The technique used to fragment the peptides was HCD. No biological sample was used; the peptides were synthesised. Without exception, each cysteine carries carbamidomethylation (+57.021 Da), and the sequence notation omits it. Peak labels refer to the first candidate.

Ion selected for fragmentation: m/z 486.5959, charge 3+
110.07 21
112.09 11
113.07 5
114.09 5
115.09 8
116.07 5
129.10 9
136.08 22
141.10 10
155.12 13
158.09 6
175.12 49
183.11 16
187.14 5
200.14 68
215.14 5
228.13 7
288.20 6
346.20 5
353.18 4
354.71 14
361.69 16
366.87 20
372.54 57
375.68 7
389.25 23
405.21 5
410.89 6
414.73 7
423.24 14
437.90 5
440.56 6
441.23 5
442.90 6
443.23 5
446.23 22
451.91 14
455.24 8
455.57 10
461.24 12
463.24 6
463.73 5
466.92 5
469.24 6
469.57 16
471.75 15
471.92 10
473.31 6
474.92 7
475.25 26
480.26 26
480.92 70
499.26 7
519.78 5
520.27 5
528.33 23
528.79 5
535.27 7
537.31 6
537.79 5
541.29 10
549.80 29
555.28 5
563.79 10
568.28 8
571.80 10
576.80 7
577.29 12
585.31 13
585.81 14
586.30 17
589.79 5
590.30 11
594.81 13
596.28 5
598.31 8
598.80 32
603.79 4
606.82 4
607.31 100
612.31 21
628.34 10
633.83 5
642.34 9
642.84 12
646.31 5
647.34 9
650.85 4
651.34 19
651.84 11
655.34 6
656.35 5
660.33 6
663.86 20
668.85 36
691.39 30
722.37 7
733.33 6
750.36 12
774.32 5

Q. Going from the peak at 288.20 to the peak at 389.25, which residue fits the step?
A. Spacing 101.05 -> threonine (T), residue mass 101.05.

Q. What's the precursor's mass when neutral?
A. 1456.766 Da, from (m/z − 1.00728) × 3.

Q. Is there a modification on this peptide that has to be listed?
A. None to report.

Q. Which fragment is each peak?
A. imm. H 110.07, imm. R-NH3 112.09, imm. Y 136.08, y1-NH3+ 158.09, y1+ 175.12, internal TL-CO 187.14, a2+ 200.14, internal TL 215.14, b2+ 228.13, y2+ 288.20, y5-NH3++ 346.20, y5++ 354.71, y8+++ 372.54, b6++ 375.68, y3+ 389.25, y9+++ 410.89, y6-NH3++ 414.73, y6++ 423.24, y7-NH3++ 471.75, y7++ 480.26, precursor-NH3+++ 480.92, b4+ 499.26, y4-NH3+ 528.33, b8++ 535.27, y8-NH3++ 549.80, b5-NH3+ 596.28, y9-H2O++ 606.82, y9-NH3++ 607.31, b10-NH3++ 633.83, b10++ 642.34, b10++ 13C 642.84, y10-NH3++ 663.86, y5-NH3+ 691.39, a6+ 722.37, b6-NH3+ 733.33, b6+ 750.36

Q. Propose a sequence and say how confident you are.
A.
1. NIDRNHYRTLR, probability 0.99